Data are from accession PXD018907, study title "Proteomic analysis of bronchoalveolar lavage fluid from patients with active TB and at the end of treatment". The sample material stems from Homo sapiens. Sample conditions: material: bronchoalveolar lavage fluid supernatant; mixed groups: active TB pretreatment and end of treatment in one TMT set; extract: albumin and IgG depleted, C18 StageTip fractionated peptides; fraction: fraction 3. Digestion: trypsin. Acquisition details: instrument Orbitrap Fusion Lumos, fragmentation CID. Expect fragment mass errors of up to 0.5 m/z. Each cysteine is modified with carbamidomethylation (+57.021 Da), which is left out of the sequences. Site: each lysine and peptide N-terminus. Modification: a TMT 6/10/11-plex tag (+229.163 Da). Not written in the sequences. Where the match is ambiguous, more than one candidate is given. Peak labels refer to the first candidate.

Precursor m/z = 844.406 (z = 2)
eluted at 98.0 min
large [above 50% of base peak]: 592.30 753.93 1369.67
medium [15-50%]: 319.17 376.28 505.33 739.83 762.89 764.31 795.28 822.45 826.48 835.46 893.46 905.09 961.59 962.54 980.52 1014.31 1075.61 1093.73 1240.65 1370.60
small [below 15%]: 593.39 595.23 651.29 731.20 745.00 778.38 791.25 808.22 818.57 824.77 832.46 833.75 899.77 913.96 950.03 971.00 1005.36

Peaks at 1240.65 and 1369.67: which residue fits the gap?
The two peaks differ by 129.02; this matches glutamate (E), residue mass 129.04.

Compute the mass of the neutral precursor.
1686.797 Da, which is the difference m/z − 1.00728 multiplied by 2.

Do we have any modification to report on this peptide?
No, nothing to report.

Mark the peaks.
319.17 (y2), 595.23 (y4), 795.28 (y6), 651.29 (b3), 764.31 (b4), 893.46 (b5), 980.52 (b6), 1093.73 (b7), 1240.65 (b8), 1369.67 (b9), 753.93 (b10 2+), 1075.61 (b7-H2O), 835.46 (parent-H2O 2+), 1370.60 (b9 isotope)

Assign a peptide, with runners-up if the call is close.
EYELESLFEHY - confident, 99%

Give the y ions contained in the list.
y2, y4 and y6.

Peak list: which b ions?
b3, b4, b5, b6, b7, b8, b9 and b10.